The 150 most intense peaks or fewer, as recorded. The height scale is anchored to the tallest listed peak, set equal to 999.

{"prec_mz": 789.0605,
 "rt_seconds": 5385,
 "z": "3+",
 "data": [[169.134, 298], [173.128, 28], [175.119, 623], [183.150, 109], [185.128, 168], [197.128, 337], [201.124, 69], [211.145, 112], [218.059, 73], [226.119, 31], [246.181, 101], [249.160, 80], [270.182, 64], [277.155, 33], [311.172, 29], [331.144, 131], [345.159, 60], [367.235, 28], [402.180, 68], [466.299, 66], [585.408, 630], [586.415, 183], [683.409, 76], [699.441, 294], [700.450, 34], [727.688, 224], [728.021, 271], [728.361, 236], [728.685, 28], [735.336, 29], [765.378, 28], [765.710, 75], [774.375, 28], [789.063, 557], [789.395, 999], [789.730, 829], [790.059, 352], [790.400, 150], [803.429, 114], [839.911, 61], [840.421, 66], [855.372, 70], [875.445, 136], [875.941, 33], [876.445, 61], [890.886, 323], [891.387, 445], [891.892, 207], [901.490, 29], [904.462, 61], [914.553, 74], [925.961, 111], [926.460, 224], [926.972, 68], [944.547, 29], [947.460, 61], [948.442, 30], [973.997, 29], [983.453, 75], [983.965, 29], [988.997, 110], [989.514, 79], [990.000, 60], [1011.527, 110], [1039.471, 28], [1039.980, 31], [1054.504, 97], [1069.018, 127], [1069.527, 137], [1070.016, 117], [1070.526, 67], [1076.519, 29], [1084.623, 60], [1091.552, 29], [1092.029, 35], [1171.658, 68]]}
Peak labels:
m/z 175.12: y1
m/z 585.41: y5
m/z 839.91: y17++
m/z 875.45: y18++
m/z 925.96: y19++
m/z 727.69: y22+++
m/z 765.38: y23+++
m/z 185.13: b2
m/z 345.16: b3
m/z 402.18: b4
m/z 974.00: y20-NH3++
m/z 789.06: precursor+++
m/z 331.14: internal-LC[Carbamidomethyl]G
m/z 586.42: y5 isotope
m/z 728.02: y22+++ isotope
m/z 728.36: y22+++ 2nd isotope
m/z 765.71: y23+++ isotope
m/z 789.40: precursor+++ isotope
m/z 789.73: precursor+++ 2nd isotope
m/z 790.06: precursor+++ 3rd isotope
m/z 875.94: y18++ isotope
m/z 876.45: y18++ 2nd isotope
m/z 926.46: y19++ isotope
Interpretation: ALC[Carbamidomethyl]GLTAGAIGAC[Carbamidomethyl]VGSPADLALIR and a calcium ion in place of two protons (+37.947 Da), position not fixed by the fragments
Confidence in the match: tentative
Precursor neutral mass: 2364.160 Da

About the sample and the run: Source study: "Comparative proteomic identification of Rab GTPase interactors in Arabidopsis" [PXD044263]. Origin (species): Arabidopsis thaliana. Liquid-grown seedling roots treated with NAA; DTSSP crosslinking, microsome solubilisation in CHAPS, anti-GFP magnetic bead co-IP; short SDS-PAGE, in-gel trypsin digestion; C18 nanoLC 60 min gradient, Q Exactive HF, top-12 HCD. The peptides come from proteins digested with trypsin.